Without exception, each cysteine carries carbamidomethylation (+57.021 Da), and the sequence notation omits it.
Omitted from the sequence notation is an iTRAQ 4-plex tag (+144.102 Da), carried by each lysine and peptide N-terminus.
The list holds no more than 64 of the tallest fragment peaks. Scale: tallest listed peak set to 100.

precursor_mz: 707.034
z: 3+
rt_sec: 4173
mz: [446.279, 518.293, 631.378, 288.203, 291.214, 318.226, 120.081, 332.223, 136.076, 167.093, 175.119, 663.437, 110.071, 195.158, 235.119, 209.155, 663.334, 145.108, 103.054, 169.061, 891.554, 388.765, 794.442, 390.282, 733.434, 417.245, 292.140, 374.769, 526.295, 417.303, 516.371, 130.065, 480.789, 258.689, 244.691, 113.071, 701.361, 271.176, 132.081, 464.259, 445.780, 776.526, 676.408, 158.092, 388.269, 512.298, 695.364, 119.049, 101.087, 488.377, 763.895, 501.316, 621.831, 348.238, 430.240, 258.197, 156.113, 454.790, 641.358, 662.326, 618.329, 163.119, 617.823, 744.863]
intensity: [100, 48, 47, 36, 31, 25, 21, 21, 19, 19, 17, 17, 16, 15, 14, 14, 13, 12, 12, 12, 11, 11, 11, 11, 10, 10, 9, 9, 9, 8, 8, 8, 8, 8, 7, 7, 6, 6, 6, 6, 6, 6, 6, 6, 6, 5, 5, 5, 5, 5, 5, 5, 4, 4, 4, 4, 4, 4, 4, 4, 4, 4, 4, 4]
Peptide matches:
  KVFLDCCNYITELR, 99%
Calculated monoisotopic mass: 2118.0846 Da
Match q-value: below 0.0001
Source protein: Complement C3 (C3, P01024)
Organism: Homo sapiens
Observed mass: 2118.080 Da
Residues the ladder does not order: C7-N8
Peak assignments: Imm-F = 120.081 | Imm-Y = 136.076 | whole tag = 145.108 | y1-NH3 = 158.092 | y1 = 175.119 | b1++ = 209.155 | b2++ = 258.689 | y2-NH3 = 271.176 | y2 = 288.203 | b3++ = 332.223 | b4++ = 388.765 | y3 = 417.245 | b1 = 417.303 | b5++ = 446.279 | a2 = 488.377 | b2 = 516.371 | y4 = 518.293 | b6++ = 526.295 | y5 = 631.378 | b8++ = 663.334 | b3 = 663.437 | precursor-NH3+++ = 701.361 | b9++ = 744.863 | b4 = 776.526 | y6 = 794.442 | b5 = 891.554

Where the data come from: The biological source of the sample is Homo sapiens. Experimental condition: material: brain vessel tissue; groups in itraq mix: control and three intracranial aneurysm subgroups (pooled). Proteolytic enzyme: trypsin. Precursors were fragmented using HCD; instrument: LTQ Orbitrap.